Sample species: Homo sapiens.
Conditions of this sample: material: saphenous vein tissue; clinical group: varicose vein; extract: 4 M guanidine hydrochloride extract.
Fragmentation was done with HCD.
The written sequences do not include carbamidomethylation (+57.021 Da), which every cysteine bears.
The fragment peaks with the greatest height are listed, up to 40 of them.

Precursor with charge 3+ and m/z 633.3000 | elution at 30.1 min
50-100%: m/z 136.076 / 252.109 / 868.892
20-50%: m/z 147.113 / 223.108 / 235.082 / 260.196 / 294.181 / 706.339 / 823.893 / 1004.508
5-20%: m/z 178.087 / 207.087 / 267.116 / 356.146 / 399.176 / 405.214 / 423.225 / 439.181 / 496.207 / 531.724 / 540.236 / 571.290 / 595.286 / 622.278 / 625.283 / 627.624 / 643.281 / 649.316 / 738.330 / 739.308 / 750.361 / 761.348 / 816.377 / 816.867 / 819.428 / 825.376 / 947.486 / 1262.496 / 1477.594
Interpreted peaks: 147.113 y_1; 294.181 y_2; 423.225 y_3; 649.316 y_5; 706.339 y_6; 819.428 y_7; 947.486 y_9; 1004.508 y_10; 571.290 y_11++; 750.361 y_14++; 823.893 y_15++; 595.286 y_16+++; 252.109 b_2; 399.176 b_3; 540.236 b_10++; 625.283 b_12++; 738.330 b_14++; 405.214 y_3-H2O; 235.082 b_2-NH3; 739.308 b_6-H2O; 439.181 b_7-NH3++; 496.207 b_9-NH3++; 531.724 b_10-NH3++; 627.624 p-NH3+++; 356.146 int(PEE)
Best candidate: NHFDKDHGGALGPEEFK (near certain)
Formula: C84H120N24O27
Bond coverage: 12 of 16
Taxon: Homo sapiens
Precursor neutral mass: 1896.878 Da
Residues whose order the peaks leave open: D4-D6, G9-A10, P13-E14